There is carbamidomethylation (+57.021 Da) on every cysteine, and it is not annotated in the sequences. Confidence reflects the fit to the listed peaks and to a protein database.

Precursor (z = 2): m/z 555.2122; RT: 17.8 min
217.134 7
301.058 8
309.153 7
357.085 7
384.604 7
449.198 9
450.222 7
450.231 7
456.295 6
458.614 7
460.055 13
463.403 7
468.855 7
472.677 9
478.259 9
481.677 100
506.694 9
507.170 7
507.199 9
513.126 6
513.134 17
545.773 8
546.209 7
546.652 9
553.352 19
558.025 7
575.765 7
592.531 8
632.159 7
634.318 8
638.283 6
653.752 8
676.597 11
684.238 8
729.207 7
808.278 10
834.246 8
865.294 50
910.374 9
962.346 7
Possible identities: {"FPGY[Phospho]DSESK": "98%"}
Modifications: phosphorylation on Y4
Elemental formula: C46H65N10O20P
Explained intensity: 47%
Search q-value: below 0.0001
Protein's organism: Homo sapiens
Precursor neutral mass: 1108.410 Da
What each peak is:
450.222 y4
808.278 y6
865.294 y7
962.346 y8
481.677 y8²⁺
217.134 a2
546.209 parent-H2O²⁺
301.058 internal GY[Phospho]
513.134 internal PGY[Phospho]D
729.207 internal PGY[Phospho]DSE

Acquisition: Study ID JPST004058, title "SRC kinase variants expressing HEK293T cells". Source species: Homo sapiens. The sample: strain: HEK293T; material: cell lysate; extract: TiO2 phosphopeptide enrichment. The peptides result from digestion with trypsin.